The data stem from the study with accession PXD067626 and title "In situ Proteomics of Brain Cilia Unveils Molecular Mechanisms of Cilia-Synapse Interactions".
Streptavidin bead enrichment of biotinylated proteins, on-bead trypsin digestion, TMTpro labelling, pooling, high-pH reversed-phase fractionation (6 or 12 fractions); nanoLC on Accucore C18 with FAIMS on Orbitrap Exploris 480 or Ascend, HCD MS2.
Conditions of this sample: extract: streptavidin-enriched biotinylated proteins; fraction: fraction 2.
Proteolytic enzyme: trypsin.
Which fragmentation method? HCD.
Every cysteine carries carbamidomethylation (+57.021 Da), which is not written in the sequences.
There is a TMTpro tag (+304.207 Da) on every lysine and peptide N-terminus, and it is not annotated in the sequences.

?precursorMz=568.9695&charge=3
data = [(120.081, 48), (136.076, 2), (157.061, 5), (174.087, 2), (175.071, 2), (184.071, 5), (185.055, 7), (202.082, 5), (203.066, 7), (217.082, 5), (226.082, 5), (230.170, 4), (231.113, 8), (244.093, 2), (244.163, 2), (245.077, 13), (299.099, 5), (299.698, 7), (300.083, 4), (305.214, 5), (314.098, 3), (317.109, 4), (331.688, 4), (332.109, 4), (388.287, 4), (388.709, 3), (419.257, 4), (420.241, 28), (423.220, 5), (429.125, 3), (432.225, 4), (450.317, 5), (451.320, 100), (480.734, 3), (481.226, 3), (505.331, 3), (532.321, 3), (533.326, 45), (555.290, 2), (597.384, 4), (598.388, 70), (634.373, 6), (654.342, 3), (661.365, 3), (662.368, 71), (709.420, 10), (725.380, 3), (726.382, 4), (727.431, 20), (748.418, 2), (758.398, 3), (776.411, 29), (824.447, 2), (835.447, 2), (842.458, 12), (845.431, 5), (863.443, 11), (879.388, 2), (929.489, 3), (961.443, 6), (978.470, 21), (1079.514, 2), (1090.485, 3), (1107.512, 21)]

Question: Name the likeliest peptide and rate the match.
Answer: DLENSDEFK [0.99]

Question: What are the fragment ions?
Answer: 120.08 is imm F, 174.09 is internal NS-CO, 175.07 is internal SD-CO, 184.07 is internal NS-H2O, 185.06 is internal SD-H2O, 202.08 is internal NS, 203.07 is internal SD, 217.08 is internal DE-CO, 226.08 is internal EN-H2O, 244.09 is internal EN, 245.08 is internal DE, 299.10 is internal NSD-H2O, 299.70 is y2++, 305.21 is tag ion, 314.10 is internal SDE-H2O, 317.11 is internal NSD, 332.11 is internal SDE, 420.24 is b1+, 451.32 is y1+, 505.33 is a2+, 533.33 is b2+, 598.39 is y2+, 634.37 is a3+, 662.37 is b3+, 709.42 is y3-H2O+, 727.43 is y3+, 748.42 is a4+, 758.40 is b4-H2O+, 776.41 is b4+, 824.45 is y4-H2O+, 835.45 is a5+, 842.46 is y4+, 845.43 is b5-H2O+, 863.44 is b5+, 929.49 is y5+, 961.44 is b6-NH3+, 978.47 is b6+, 1079.51 is a7+, 1090.49 is b7-NH3+, 1107.51 is b7+

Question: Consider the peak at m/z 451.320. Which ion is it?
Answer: The ion at m/z 451.320 is y1+, corresponding to the last residue (K), charge 1+.

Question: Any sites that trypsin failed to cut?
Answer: It has none.

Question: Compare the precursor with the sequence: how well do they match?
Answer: The error is +0.2 ppm relative to the theoretical m/z of 568.9694.

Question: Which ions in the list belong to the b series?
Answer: b1, b2, b3, b4, b5, b6 and b7.